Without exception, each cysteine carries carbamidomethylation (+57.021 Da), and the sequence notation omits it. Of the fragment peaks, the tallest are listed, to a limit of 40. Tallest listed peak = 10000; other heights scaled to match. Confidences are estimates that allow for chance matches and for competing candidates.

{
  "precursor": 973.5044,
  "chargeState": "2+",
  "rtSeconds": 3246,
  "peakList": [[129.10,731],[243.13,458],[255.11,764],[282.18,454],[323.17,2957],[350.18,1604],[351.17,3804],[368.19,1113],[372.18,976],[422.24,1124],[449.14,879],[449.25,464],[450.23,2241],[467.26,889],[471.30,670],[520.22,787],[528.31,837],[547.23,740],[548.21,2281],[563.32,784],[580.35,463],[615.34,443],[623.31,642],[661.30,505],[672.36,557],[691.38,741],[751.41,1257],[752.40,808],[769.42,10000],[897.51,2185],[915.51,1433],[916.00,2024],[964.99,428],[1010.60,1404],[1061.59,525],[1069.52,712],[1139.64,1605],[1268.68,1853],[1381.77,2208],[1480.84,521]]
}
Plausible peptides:
1. QGS(ph)LVLEELKPGSGPNLK (99%)
Formula: C82H141N22O30P; Precursor error: +1.1 ppm; Share of listed intensity explained: 64%; Bonds covered: 11 of 17; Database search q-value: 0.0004; Protein match: Leukosialin (Spn, P15702); Measured neutral mass: 1944.994 Da
Interpreted peaks: y4 at 471.30, y5 at 528.31, y6 at 615.34, y7 at 672.36, y8 at 769.42, y9 at 897.51, y10 at 1010.60, y11 at 1139.64, y12 at 1268.68, y13 at 1381.77, y13++ at 691.38, y14 at 1480.84, y1-H2O at 129.10, y8-H2O at 751.41, y8-NH3 at 752.40, b3-H3PO4 at 255.11, b4-H3PO4 at 368.19, b4-NH3 at 449.14, b5-H3PO4 at 467.26, b5-H2O at 547.23, b5-NH3 at 548.21, b6-H3PO4 at 580.35, b6-NH3 at 661.30, precursor-NH3++ at 964.99, int. LE at 243.13, int. LEE at 372.18

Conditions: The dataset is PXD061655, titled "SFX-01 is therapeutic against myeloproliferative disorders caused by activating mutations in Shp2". Organism: Mus musculus. Conditions of this sample: material: CD11b+ myeloid bone marrow cells; genotype: Ptpn11 D61G heterozygous; time: 2 h; medium: serum-free medium; extract: TiO2-enriched phosphopeptides. Cleavage enzyme: trypsin. Spectra from Q Exactive.